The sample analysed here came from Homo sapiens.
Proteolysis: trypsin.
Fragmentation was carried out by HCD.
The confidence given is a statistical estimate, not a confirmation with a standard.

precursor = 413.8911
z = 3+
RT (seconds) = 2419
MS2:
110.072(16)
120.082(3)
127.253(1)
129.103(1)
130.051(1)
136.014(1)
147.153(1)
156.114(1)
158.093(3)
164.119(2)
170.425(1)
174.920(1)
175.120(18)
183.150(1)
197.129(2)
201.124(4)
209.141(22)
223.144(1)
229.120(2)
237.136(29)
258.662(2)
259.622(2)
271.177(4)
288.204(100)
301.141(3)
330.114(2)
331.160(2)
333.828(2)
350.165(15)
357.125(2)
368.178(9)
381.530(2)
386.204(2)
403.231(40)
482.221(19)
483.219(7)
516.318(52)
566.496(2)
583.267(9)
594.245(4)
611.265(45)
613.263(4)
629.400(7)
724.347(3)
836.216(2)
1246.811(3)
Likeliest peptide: HVMNELIDLR
Match probability: 0.99
PTMs: none
Chemical formula: C53H90N16O16S
Matched intensity: 88%
Bonds covered: 8 of 9
Organism: Homo sapiens
Neutral mass: 1238.651 Da
What each peak is:
mz,ion
110.07,immonium H
158.09,y1-NH3
175.12,y1
201.12,internal-ID-CO
209.14,a2
229.12,internal-ID
237.14,b2
258.66,y4^2+
271.18,y2-NH3
288.20,y2
350.17,b3-H2O
368.18,b3
386.20,y3-NH3
403.23,y3
482.22,b4
516.32,y4
583.27,a5
611.27,b5
629.40,y5
724.35,b6